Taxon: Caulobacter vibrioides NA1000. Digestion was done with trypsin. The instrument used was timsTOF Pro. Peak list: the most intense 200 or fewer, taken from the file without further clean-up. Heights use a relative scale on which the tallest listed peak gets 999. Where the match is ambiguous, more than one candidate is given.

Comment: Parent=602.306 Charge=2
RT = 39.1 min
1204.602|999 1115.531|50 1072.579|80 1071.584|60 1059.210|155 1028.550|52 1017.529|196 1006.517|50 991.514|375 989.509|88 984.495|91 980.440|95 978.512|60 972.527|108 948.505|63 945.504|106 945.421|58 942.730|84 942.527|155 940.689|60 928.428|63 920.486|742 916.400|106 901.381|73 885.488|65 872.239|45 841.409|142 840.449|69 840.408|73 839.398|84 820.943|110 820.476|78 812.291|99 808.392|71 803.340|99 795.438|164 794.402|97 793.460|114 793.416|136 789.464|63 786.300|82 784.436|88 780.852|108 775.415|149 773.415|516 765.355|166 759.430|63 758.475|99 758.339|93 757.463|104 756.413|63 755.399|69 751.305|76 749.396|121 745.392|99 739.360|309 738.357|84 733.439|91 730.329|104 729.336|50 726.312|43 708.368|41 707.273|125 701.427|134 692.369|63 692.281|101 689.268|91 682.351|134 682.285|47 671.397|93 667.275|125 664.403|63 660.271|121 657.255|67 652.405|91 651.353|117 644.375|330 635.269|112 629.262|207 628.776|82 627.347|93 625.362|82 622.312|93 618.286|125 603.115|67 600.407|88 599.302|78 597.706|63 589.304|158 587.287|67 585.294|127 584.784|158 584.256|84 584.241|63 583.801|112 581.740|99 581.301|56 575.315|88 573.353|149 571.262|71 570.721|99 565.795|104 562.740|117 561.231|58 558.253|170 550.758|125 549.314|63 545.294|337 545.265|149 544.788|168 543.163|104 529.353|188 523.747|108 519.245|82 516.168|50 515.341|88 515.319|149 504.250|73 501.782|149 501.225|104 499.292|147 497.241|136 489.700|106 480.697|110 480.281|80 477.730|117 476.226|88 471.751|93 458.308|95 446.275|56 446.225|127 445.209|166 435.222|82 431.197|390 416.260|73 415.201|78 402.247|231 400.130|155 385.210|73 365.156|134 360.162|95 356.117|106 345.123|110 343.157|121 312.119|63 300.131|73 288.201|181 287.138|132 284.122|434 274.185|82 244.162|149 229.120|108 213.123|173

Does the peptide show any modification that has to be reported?
No, none.

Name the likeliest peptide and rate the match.
DPAFEELGGLR
Confidence: 0.99

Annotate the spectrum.
mz,ion
920.486,y8
773.415,y7
284.122,b3
431.197,b4
991.514,y9
644.375,y6
402.247,y4
288.201,y2
544.788,y10^2
445.209,internal PAFE
515.319,y5
916.400,b9
627.347,y6-NH3
689.268,b6
519.245,internal FEEL
385.210,y4-NH3
755.399,y7-H2O

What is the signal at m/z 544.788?
At m/z 544.788: y10^2, corresponding to the last 10 residues (PAFEELGGLR), charge 2+.